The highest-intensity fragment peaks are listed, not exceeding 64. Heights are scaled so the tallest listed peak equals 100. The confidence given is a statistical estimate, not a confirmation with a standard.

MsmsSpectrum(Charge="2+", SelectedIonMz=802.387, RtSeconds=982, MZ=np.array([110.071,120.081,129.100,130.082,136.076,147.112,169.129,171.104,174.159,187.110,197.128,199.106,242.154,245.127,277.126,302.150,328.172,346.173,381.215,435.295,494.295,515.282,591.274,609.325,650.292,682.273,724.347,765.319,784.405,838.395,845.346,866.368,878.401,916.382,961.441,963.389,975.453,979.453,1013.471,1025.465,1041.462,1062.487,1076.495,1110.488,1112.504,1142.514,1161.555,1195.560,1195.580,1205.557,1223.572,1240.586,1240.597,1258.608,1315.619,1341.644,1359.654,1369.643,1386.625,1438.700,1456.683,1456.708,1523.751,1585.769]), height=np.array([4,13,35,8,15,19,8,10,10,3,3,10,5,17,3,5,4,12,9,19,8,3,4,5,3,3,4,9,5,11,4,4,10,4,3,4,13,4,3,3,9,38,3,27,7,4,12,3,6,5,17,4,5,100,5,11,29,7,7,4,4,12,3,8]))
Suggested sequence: FPTPVSHNDDLYAK
ID confidence: 90%
Also possible: nothing close
Mods: none
Calculated monoisotopic mass: 1602.7678 Da
Backbone bonds with an ion: 13 of 13
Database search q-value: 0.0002
Assignments:
147.112 y1
381.215 y3
494.295 y4
609.325 y5
724.347 y6
838.395 y7
975.453 y8
1062.487 y9
1161.555 y10
1258.608 y11
1359.654 y12
1456.708 y13
245.127 b2
346.173 b3
1110.488 b10
1223.572 b11
1386.625 b12
1240.597 y11-H2O
1341.644 y12-H2O
1438.700 y13-H2O
1205.557 b11-H2O
1195.580 a11
197.128 internal-PV
199.106 internal-PT
650.292 internal-PVSHND
110.071 Imm-H
120.081 Imm-F
136.076 Imm-Y

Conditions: Digestion: trypsin.